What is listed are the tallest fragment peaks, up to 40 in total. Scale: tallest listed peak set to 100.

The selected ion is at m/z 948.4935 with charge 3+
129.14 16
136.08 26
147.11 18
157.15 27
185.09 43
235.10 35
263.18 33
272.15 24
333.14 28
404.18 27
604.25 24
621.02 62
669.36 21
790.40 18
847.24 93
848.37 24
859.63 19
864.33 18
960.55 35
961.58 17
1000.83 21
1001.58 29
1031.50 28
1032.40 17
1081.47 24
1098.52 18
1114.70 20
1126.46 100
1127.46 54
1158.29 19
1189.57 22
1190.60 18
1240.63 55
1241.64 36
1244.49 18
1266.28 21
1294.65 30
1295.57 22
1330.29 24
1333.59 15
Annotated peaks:
y1: 147.11
y11: 1240.63
y11++: 621.02
y16++: 864.33
y19++: 1000.83
y21++: 1114.70
y22++: 1158.29
y24++: 1266.28
y25++: 1294.65
y26++: 1330.29
b2: 185.09
y1-H2O: 129.14
a2 or b4++: 157.15
y11 M+1: 1241.64
Leading candidate: IAAGDTSNLGDTSTLADPGVVEKLLEEK
Conf.: 90%
Molecular formula: C121H203N31O47 | Precursor error: +4.9 ppm | Intensity explained: 34% | Measured neutral mass: 2842.459 Da

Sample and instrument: The proteins were cleaved with trypsin. How were the spectra acquired? On Orbitrap Fusion, using HCD. Fragment masses are of low resolution, good to about 0.5 m/z.